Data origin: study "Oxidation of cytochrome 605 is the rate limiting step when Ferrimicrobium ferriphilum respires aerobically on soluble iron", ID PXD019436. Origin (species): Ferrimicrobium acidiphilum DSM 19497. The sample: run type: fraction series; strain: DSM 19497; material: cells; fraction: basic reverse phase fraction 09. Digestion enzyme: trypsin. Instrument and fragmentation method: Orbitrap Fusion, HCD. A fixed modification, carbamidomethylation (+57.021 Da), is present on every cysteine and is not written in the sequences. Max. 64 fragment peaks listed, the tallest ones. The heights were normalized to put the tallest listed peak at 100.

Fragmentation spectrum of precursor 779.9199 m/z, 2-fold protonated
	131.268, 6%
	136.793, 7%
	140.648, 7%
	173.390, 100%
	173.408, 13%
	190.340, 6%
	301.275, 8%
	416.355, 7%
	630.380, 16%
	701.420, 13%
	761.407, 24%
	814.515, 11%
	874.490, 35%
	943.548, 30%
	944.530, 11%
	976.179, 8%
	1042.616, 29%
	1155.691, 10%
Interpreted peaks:
630.380  y(6)
701.420  y(7) +A
814.515  y(8) +L
943.548  y(9) +E
1042.616  y(10) +V
1155.691  y(11) +L
ID: DNSSLVELAGIEIAK
Probability: 90%
Theoretical neutral mass: 1557.8250 Da; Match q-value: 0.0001; Organism: Ferrimicrobium acidiphilum; Observed mass: 1557.825 Da